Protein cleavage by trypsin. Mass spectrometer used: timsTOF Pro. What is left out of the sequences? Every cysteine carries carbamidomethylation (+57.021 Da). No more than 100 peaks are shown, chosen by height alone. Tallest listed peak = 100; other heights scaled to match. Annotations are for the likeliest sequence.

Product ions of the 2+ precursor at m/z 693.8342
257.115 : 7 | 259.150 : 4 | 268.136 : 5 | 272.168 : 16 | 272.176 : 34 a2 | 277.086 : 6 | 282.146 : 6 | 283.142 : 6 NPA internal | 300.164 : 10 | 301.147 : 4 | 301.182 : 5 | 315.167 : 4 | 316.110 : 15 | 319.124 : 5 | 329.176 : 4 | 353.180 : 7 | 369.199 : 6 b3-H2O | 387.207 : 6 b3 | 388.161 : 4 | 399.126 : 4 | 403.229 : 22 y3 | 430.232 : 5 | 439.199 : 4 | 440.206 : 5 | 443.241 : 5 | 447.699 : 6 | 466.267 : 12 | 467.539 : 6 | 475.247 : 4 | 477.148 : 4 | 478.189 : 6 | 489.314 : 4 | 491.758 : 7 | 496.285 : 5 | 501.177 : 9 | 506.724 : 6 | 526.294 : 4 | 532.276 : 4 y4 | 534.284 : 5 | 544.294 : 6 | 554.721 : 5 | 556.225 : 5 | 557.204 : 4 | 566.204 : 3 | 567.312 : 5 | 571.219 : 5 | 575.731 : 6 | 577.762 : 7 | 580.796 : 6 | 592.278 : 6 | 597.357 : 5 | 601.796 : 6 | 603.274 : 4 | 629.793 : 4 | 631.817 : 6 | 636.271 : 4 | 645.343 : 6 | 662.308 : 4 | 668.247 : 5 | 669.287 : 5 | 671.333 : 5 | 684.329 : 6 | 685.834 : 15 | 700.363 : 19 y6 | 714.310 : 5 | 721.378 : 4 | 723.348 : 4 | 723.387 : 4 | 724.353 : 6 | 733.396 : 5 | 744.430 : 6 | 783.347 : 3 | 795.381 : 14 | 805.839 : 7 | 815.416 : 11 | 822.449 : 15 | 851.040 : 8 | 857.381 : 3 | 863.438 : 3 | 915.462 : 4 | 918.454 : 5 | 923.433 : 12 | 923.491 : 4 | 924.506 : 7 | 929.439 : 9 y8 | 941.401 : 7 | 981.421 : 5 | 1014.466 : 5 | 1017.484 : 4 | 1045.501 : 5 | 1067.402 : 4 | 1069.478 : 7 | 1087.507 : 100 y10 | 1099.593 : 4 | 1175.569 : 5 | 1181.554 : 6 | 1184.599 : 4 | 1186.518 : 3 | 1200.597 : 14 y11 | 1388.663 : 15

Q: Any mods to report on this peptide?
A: No reportable modification.

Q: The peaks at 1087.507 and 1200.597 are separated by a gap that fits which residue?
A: That is a gap of 113.090, so it matches leucine or isoleucine (L/I) (residue mass 113.084).

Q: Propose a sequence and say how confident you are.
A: WISADNPAELDR
P(correct): 99%
Close rivals: n/a

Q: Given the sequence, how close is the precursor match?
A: The m/z calculates to 693.8360, so the error is -2.7 ppm.

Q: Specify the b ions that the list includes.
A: b3.

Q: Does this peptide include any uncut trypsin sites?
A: None.

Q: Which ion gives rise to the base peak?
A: m/z 1087.507 is y10: the last 10 residues (SADNPAELDR), charge 1+.